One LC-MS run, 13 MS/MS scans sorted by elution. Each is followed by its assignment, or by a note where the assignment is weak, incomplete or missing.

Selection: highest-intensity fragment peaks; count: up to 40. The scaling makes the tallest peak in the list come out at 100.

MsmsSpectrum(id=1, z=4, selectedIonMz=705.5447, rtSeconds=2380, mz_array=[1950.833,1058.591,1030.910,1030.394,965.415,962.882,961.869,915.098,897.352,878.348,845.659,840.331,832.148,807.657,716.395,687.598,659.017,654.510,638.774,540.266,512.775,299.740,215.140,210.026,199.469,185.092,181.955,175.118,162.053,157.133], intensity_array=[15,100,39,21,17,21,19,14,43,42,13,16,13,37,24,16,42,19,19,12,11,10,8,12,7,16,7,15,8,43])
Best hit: AIPDSC[Carbamidomethyl]LHENGGC[Carbamidomethyl]EHFC[Carbamidomethyl]EEEGGRR with an M+3 precursor, 0.90
PTMs: carbamidomethylation on C6, carbamidomethylation on C13 and carbamidomethylation on C17; Formula: C112H170N38O42S3; Monoisotopic mass: 2815.1497 Da; Protein: Coagulation factor VII (f7, A0A1S3MXD2); Order taken from the database: A1-P3, D4-L7, G11-E14, H15-R23
Peak labels: y1 = 175.118 | y10 2+ = 638.774 | y14 2+ = 840.331 | y15 2+ = 897.352 | y16 2+ = 961.869 | y17 2+ = 1030.394 | y21 3+ = 845.659 | a2 = 157.133

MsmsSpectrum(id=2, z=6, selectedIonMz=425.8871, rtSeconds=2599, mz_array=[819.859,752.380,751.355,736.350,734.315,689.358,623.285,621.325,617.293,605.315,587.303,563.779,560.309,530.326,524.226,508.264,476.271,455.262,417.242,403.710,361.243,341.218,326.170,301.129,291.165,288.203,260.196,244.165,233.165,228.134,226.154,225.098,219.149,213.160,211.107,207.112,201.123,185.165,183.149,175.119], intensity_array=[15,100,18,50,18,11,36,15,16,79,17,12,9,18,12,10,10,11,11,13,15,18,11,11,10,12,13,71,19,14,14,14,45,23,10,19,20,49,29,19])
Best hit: VLFPIDDKNDKHYHHSFGGPPK with an M+2 precursor, 0.90
PTMs: none; Formula: C118H170N32O32; Monoisotopic mass: 2547.2659 Da; Protein: Alpha-2-antiplasmin isoform X1 (LOC106581172, A0ABM3DLQ9); Order taken from the database: V1-L2, F3-H12, Y13-H15, S16-F17, P21-K22
Peak labels: y2 = 244.165 | y3 = 341.218 | y5 = 455.262 | y5 2+ = 228.134 | y7 = 689.358 | y10 2+ = 563.779 | b2 = 213.160 | y2-H2O = 226.154 | a2 = 185.165 | internal-PID = 326.170

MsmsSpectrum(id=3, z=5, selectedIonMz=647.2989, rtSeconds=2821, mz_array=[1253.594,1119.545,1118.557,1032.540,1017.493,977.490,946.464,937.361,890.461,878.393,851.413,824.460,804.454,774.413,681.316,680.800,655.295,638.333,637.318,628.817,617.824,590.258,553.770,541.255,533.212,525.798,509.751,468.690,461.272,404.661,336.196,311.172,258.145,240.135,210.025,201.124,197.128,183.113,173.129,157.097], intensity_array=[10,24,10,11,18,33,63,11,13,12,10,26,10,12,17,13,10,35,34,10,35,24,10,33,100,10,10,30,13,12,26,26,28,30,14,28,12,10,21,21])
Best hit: GSHSHGMGGQEIVTVNC[Carbamidomethyl]EVFEN[Deamidated]ENSKKEK, 0.45 / GSHSHGMGGQEIVTVNC[Carbamidomethyl]EVFENEN[Deamidated]SKKEK, 0.35 / something else, 0.20
Same sequence; the site is what is uncertain.
Protein: Fetuin B (fetub, A0A1S3KK24)
Peak labels for the first candidate: y8 = 977.490 | y9 2+ = 553.770 | y10 = 1253.594 | y14 2+ = 878.393 | b9 2+ = 404.661 | b10 2+ = 468.690 | b11 2+ = 533.212 | y2-H2O = 258.145 | b14-H2O 2+ = 680.800

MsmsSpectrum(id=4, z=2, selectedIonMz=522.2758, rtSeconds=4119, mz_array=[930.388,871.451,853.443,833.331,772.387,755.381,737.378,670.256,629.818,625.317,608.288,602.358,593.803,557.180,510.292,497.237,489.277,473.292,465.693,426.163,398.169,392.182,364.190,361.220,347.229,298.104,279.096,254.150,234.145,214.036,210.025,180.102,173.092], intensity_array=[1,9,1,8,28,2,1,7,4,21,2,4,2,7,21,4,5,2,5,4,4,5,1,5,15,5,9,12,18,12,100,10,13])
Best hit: ATVFN[Deamidated]YLSK, 0.99
PTMs: deamidation on N5; Formula: C49H74N10O15; Monoisotopic mass: 1042.5335 Da; Order taken from the database: A1-T2, S8-K9
Peak labels: y2 = 234.145 | y3 = 347.229 | y4 = 510.292 | y5 = 625.317 | y6 = 772.387 | y7 = 871.451 | b2 = 173.092 | y5-NH3 = 608.288 | y7-H2O = 853.443 | b3-H2O = 254.150 | internal-N[Deamidated]Y = 279.096 | internal-N[Deamidated]YL = 392.182 | internal-FN[Deamidated]Y = 426.163

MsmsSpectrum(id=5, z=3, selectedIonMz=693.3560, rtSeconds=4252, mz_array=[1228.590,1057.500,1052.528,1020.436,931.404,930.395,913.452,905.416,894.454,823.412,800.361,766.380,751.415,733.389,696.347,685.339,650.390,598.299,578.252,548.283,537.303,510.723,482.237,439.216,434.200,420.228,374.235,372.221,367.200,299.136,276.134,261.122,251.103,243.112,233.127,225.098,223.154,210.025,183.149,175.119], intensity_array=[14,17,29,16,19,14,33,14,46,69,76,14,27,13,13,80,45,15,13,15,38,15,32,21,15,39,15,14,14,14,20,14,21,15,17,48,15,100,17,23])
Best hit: HIQVTTAVSDLLN[Deamidated]SSHQAR, 0.90
PTMs: deamidation on N13; Formula: C87H144N28O31; Monoisotopic mass: 2077.0552 Da; Protein: Complement C3 (LOC106569365, A0A1S3LZ12); Order taken from the database: H1-A7, S9-D10, S15-A18
Peak labels: y1 = 175.119 | y5 = 598.299 | y6 = 685.339 | y7 = 800.361 | y8 = 913.452 | y11 = 1228.590 | b7 = 751.415 | b10 = 1052.528 | b7-H2O = 733.389 | b7-H2O 2+ = 367.200 | a2 = 223.154

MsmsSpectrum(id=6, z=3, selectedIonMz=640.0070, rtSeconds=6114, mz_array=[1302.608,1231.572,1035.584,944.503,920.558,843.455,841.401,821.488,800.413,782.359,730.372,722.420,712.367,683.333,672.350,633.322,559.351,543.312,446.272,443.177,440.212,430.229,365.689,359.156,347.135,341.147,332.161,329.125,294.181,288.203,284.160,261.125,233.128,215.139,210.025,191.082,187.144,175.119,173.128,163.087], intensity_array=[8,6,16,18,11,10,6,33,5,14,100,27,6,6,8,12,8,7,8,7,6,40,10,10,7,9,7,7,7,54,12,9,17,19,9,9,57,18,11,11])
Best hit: TSIQDGVASITLPTEDLR with an M+2 precursor, 0.90
PTMs: none; Formula: C81H138N22O31; Monoisotopic mass: 1914.9898 Da; Protein: Complement C4-B (LOC106581002, A0A1S3NRS7); Order taken from the database: T1-Q4, D5-I10, T14-D16
Peak labels: y1 = 175.119 | y2 = 288.203 | y5 = 633.322 | y6 = 730.372 | y6 2+ = 365.689 | y7 = 843.455 | y8 = 944.503 | b4 = 430.229 | y6-H2O = 712.367 | b3-H2O = 284.160 | b7-H2O = 683.333 | b9-H2O = 841.401 | internal-IT-CO = 187.144 | internal-IT = 215.139 | internal-PTED = 443.177

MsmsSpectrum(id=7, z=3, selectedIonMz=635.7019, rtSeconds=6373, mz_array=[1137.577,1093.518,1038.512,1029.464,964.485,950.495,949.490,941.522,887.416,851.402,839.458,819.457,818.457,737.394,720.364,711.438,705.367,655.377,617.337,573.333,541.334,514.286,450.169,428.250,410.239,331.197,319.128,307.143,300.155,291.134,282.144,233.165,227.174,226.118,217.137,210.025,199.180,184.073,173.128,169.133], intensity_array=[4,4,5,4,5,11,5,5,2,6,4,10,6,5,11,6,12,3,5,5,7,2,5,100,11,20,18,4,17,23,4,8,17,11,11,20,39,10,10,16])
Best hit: ILFSFNKLTEAVIPPSK with an M+1 precursor, 0.90
PTMs: none; Formula: C91H146N20O24; Monoisotopic mass: 1903.0819 Da; Order taken from the database: F3-L8, T9-E10, A11-V12, P15-K17
Peak labels: y3 = 331.197 | y4 = 428.250 | y5 = 541.334 | y7 = 711.438 | y9 = 941.522 | y15 2+ = 839.458 | b2 = 227.174 | y4-H2O = 410.239 | a2 = 199.180 | internal-PPS = 282.144 | internal-EAV = 300.155

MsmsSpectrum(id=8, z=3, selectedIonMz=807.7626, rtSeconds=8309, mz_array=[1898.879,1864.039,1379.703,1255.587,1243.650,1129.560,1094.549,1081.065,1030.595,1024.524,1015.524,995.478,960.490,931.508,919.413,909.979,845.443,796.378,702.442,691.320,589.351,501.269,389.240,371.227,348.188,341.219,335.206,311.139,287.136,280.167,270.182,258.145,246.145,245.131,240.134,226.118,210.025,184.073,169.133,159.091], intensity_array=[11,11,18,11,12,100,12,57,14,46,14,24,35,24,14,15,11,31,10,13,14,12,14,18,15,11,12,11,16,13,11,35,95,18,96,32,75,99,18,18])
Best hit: no peptide assigned

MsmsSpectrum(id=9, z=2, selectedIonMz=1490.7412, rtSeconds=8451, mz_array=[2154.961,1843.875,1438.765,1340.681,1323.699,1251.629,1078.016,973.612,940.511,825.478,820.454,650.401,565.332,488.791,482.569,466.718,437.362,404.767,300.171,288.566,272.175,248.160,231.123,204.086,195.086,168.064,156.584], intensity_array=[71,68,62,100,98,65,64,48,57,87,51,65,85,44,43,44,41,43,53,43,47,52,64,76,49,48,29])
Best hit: KHGITIMNQIDEC[Carbamidomethyl]VGN[Deamidated]LDDLFGFLTK with an M+1 precursor, 0.50 / KHGITIMNQIDEC[Carbamidomethyl]VGNLDDLFGFLTK with an M+2 precursor, 0.40
Either deamidation, or the instrument picked a heavier isotope.
Protein: Alpha-globin (Q91990)
Peak labels for the first candidate: y2 = 248.160 | y5 = 565.332 | y7 = 825.478 | y8 = 940.511 | y12 = 1340.681 | y16 = 1843.875 | b6 = 650.401 | b11 = 1251.629 | b19 = 2154.961 | internal-HG = 195.086

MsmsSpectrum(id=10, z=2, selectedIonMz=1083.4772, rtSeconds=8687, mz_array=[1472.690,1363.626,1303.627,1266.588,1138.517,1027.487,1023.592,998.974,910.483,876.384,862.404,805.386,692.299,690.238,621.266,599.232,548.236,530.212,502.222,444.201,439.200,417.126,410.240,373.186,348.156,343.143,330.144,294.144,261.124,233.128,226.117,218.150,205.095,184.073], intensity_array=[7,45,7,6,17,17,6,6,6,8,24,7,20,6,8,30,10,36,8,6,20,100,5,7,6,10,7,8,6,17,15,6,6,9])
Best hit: C[Pyro-carbamidomethyl]LC[Carbamidomethyl]LC[Carbamidomethyl]LPQFEGLAC[Carbamidomethyl]QDAK, 0.75 / something else, 0.25
Peak labels: y2 = 218.150 | y5 = 621.266 | y6 = 692.299 | y7 = 805.386 | y8 = 862.404 | y10 = 1138.517 | y11 = 1266.588 | y12 = 1363.626 | b3 = 417.126 | b4 = 530.212 | b5 = 690.238 | y4-NH3 = 444.201 | internal-PQ = 226.117 | internal-PQF = 373.186

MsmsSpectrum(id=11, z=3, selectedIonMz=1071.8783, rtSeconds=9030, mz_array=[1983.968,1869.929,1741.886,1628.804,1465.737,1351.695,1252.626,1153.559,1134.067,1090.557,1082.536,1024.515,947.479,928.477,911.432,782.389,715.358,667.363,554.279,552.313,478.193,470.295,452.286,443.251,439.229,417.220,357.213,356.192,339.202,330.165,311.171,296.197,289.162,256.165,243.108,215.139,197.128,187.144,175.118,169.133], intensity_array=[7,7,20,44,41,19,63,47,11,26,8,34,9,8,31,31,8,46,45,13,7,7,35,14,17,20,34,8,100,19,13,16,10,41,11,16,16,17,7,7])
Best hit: [Carbamyl]-VITLDTNFSPVNQLYNVVELEDIHQNR, 0.90
PTMs: carbamylation on the N-terminus; Formula: C141H221N39O47; Monoisotopic mass: 3212.6102 Da; Order taken from the database: V1-I2, D5-F8, P10-V11
Peak labels: y1 = 175.118 | y2 = 289.162 | y3 = 417.220 | y4 = 554.279 | y5 = 667.363 | y6 = 782.389 | y7 = 911.432 | y8 = 1024.515 | y9 = 1153.559 | y10 = 1252.626 | y11 = 1351.695 | y12 = 1465.737 | y13 = 1628.804 | y14 = 1741.886 | y15 = 1869.929 | y16 = 1983.968 | y18 2+ = 1090.557 | y19 2+ = 1134.067 | b2 = 256.165 | b3 = 357.213 | b4 = 470.295 | b8 = 947.479 | b3-H2O = 339.202 | b4-H2O = 452.286 | internal-PV-CO = 169.133 | internal-IT-CO = 187.144 | internal-PV = 197.128 | internal-IT = 215.139 | internal-NQ = 243.108 | internal-PVN = 311.171 | internal-TLD = 330.165 | internal-NQL = 356.192 | internal-PVNQ = 439.229 | internal-ITLD = 443.251 | internal-DTNF = 478.193 | internal-PVNQL = 552.313

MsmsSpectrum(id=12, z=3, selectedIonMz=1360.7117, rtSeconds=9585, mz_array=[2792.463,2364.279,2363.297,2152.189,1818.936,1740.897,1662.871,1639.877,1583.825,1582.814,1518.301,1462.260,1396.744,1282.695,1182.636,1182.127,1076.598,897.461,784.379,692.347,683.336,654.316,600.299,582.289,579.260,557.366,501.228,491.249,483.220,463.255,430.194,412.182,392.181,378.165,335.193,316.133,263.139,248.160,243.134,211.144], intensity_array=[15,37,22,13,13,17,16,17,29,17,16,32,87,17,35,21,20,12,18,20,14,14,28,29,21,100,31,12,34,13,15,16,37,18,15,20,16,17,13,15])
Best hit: GTEAAAVTTIEIMPMSLPDTIMLN[Deamidated]RPFLLFILEDSTK, 0.75 / something else, 0.25
Peak labels: y2 = 248.160 | y3 = 335.193 | y5 = 579.260 | y6 = 692.347 | y18 = 2152.189 | y18 2+ = 1076.598 | y20 = 2364.279 | y20 2+ = 1182.636 | y22 2+ = 1282.695 | y24 = 2792.463 | y24 2+ = 1396.744 | y25 2+ = 1462.260 | y28 2+ = 1639.877 | y30 2+ = 1740.897 | b5 = 430.194 | b6 = 501.228 | b7 = 600.299 | b5-H2O = 412.182 | b6-H2O = 483.220 | b7-H2O = 582.289 | b8-H2O = 683.336 | b9-H2O = 784.379 | b10-H2O = 897.461 | internal-LP = 211.144 | internal-IE = 243.134 | internal-PMS = 316.133

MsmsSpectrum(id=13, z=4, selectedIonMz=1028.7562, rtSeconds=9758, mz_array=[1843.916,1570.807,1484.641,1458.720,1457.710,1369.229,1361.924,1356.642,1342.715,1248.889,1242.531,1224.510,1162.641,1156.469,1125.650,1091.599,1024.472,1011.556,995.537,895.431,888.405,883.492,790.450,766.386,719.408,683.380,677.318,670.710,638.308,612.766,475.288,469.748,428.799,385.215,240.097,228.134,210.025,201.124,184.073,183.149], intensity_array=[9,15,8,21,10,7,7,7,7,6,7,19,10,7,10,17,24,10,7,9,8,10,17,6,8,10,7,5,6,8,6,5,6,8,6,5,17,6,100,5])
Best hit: EYRDLFAEMSIEQLNADIQSWIDSMIQSINAIHTK with an M+2 precursor, 0.85 / something else, 0.15
PTMs: none; Formula: C180H281N47O59S2; Monoisotopic mass: 4108.9874 Da; Protein: Apolipoprotein B-100 (LOC106571178, A0A1S3M854); Order taken from the database: E1-L5, F6-A7, M9-S10, I11-E12, Q13-Q19, S20-W21, S24-I26, S28-I29, N30-I32, H33-K35
Peak labels: y3 = 385.215 | y6 = 683.380 | y8 = 883.492 | y9 = 1011.556 | y12 = 1342.715 | y13 = 1457.710 | y14 = 1570.807 | y16 = 1843.916 | b5 = 677.318 | b7 = 895.431 | b8 = 1024.472 | b10 = 1242.531 | b12 = 1484.641 | b10-H2O = 1224.510 | b10-H2O 2+ = 612.766 | y13 M+1 = 1458.720

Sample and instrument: The sample originates from Salmo salar. Sample conditions: material: blood plasma. Digestion was done with trypsin. The instrument in this experiment was Q Exactive.